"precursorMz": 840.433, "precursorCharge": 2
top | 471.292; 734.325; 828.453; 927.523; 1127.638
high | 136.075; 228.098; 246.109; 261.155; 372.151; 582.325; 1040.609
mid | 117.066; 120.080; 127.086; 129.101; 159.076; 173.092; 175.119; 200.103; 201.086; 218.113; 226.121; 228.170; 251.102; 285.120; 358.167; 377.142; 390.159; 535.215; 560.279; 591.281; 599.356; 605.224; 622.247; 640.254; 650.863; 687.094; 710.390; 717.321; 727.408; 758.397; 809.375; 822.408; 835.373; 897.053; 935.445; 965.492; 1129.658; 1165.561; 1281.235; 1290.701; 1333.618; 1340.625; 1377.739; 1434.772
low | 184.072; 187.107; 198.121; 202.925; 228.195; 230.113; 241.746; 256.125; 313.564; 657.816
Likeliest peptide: [+57.0215]-STGSYSLVTQQPLGGK
Confidence: 60%
Measured neutral mass: 1678.851 Da
Fragment assignments: 117.066: a1; 129.101: y1-18; 136.075: Imm-Y; 159.076: internal-TG; 187.107: y2-17; 218.113: a2; 228.098: b2-18; 230.113: internal-TQ; 246.109: b2; 251.102: internal-SY; 261.155: y3; 285.120: b3-18; 372.151: b4-18; 390.159: b4; 471.292: y5; 535.215: b5-18; 582.325: y6-17; 599.356: y6; 622.247: b6-18; 640.254: b6; 710.390: y7-17; 727.408: y7; 828.453: y8; 927.523: y9; 935.445: b9-18; 1040.609: y10; 1127.638: y11; 1290.701: y12; 1377.739: y13; 1434.772: y14

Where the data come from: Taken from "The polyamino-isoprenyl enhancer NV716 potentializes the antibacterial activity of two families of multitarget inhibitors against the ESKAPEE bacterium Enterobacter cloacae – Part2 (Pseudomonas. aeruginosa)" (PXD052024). The specimen is from Pseudomonas aeruginosa BWHPSA046. Sample conditions: strain: PAO1; material: total cell lysate; extract: streptavidin enrichment of desthiobiotin-clicked proteins. Digestion protease: trypsin. The measurements were made on Q Exactive Plus. These are deconvoluted peaks, so an ion of higher charge, the precursor included, can appear at its 1+ m/z.